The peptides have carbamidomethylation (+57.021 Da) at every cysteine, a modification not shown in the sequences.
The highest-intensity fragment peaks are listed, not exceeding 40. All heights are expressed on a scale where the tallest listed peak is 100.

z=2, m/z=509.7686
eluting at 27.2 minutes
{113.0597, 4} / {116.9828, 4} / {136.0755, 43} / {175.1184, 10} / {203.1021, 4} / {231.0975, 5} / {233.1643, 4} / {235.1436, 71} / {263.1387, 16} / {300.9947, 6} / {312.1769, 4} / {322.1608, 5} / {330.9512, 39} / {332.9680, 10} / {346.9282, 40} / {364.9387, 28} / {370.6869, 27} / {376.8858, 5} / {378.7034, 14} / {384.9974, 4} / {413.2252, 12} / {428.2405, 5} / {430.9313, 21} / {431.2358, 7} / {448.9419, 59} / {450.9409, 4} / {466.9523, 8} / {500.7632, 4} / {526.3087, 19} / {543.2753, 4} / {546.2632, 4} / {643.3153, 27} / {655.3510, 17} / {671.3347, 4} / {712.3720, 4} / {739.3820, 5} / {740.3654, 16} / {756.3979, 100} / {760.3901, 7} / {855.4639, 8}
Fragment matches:
mz,ion
175.1184,y1
312.1769,y2
413.2252,y3
526.3087,y4
655.3510,y5
756.3979,y6
378.7034,y6(2+)
855.4639,y7
428.2405,y7(2+)
263.1387,b2
235.1436,a2
500.7632,precursor-H2O(2+)
203.1021,internal-TE-CO
231.0975,internal-TE
136.0755,imm Y
Peptide call: YVTELTHR
Match confidence: 99%
Lower-ranked matches: n/a
PTMs: none; Share of listed intensity explained: 49%; Bonds covered: 7 of 7; Neutral mass: 1017.523 Da; Residues whose order the peaks leave open: none

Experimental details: The biological material was derived from Homo sapiens. Peptides were fragmented with HCD.